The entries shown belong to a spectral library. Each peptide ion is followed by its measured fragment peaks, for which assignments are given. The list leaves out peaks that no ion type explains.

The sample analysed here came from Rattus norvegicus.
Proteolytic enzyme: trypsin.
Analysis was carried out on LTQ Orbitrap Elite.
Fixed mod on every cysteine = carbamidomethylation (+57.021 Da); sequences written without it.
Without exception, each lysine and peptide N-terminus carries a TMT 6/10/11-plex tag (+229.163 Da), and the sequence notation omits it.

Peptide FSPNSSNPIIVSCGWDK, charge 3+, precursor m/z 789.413
120.0805	6	imm. F
183.1491	33	int(PI-CO)
211.1441	17	int(PI)
230.1699	43	cleaved tag
324.2295	7	int(PII)
376.2756	54	y1
377.2396	6	b1
464.2703	17	b2
491.3020	27	y2
675.3665	19	b4
677.3787	10	y3
734.4028	23	y4
831.4182	11	b6-H2O
849.4299	15	b6
894.4325	12	y5
963.4727	100	b7
981.4658	31	y6
1080.5331	26	y7
1173.6154	11	b9
1193.6201	17	y8
Est. probability: 0.99